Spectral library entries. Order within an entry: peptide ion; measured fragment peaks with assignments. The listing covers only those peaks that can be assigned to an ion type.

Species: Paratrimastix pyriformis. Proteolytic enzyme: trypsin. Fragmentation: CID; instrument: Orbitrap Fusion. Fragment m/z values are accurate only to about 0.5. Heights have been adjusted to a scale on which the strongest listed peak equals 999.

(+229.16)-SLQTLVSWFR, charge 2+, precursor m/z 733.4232
- 305.2 <115> (y2-NH3+)
- 317.2 <185> (b1+)
- 430.3 <204> (b2+)
- 491.2 <104> (y3-NH3+)
- 558.3 <296> (b3+)
- 595.2 <241> (y4+)
- 659.4 <300> (b4+)
- 694.3 <205> (y5+)
- 724.6 <999> (precursor-H2O++)
- 772.4 <410> (b5+)
- 807.4 <163> (y6+)
- 871.6 <704> (b6+)
- 908.4 <319> (y7+)
- 940.5 <150> (b7-H2O+)
- 958.6 <327> (b7+)
- 1036.6 <280> (y8+)
- 1126.7 <185> (b8-H2O+)
- 1149.7 <244> (y9+)
- 1291.7 <144> (b9+)
Confidence: 99%

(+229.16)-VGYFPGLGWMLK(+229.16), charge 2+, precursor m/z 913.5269
- 376.3 <376> (y1+)
- 386.3 <147> (b2+)
- 489.3 <164> (y2+ or y6++)
- 521.3 <278> (a3+)
- 549.3 <789> (b3+)
- 550.3 <249> (b3+ isotope)
- 620.4 <211> (y3+)
- 696.3 <999> (b4+)
- 697.3 <375> (b4+ isotope)
- 963.5 <169> (b7+)
- 1020.7 <136> (b8+)
- 1130.7 <810> (y8+)
- 1277.8 <232> (y9+)
Confidence: 99%